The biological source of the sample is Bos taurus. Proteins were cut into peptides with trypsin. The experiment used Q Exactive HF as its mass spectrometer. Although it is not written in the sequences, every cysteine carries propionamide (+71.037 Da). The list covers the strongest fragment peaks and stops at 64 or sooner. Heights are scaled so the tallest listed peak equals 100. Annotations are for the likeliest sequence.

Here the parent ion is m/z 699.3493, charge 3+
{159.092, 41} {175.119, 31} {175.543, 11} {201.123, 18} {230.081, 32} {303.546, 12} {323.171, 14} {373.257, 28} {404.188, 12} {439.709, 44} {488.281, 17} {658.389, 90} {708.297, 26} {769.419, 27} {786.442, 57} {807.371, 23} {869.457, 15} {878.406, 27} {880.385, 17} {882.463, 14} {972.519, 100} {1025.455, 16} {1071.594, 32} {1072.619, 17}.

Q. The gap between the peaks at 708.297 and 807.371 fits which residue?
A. The difference is 99.074, which corresponds to valine (V), residue mass 99.068.

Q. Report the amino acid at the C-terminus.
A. Arginine, R.

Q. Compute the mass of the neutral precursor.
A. Evaluating 3 × (m/z − 1.00728) gives 2095.026 Da.

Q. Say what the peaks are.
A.
  175.12 y1
  373.26 y3
  488.28 y4
  658.39 y6
  786.44 y7
  972.52 y8
  1071.59 y9
  708.30 b7
  807.37 b8
  878.41 b9
  1025.46 b10
  769.42 y7-17
  159.09 W immonium

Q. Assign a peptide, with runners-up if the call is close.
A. YM(ox)GSGPVVAM(ox)VWQGLDVVR
Confidence: high

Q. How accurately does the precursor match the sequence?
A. The error is +1.4 ppm, given a calculated m/z of 699.3483.

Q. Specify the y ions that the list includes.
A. y1, y3, y4, y6, y7, y8 and y9.